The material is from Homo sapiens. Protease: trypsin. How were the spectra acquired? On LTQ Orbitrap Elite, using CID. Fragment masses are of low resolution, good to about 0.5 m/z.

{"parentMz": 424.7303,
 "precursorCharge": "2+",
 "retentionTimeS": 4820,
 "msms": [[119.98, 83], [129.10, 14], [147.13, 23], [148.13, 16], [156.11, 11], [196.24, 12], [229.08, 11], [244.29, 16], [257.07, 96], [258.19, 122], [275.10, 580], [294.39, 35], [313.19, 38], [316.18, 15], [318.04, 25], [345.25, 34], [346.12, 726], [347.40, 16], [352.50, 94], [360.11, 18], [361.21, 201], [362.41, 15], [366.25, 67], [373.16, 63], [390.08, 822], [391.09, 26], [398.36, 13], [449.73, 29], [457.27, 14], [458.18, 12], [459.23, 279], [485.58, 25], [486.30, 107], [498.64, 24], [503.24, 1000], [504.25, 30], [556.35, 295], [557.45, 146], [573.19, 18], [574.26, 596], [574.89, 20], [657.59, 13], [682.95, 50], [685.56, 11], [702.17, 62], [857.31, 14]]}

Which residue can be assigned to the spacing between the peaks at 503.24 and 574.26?
The distance between the peaks is 71.02, which fits the residue mass of alanine (A), 71.04.

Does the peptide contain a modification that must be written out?
Yes. Modification list: formylation on the N-terminus.

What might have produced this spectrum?
(+27.99)-VFALDQK
P(correct): 0.90

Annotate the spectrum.
y1 147.13, y3 390.08, y4 503.24, y5 574.26, y6++ 361.21, b3 346.12, b4 459.23, b6 702.17, y2-NH3 258.19, y3-NH3 373.16, y4-NH3 486.30, a3 318.04, b2-H2O or y2-H2O 257.07, y2 or b2 275.10, y5-H2O or b5-H2O 556.35, F immonium 119.98, y3 M+1 391.09, y4 M+1 504.25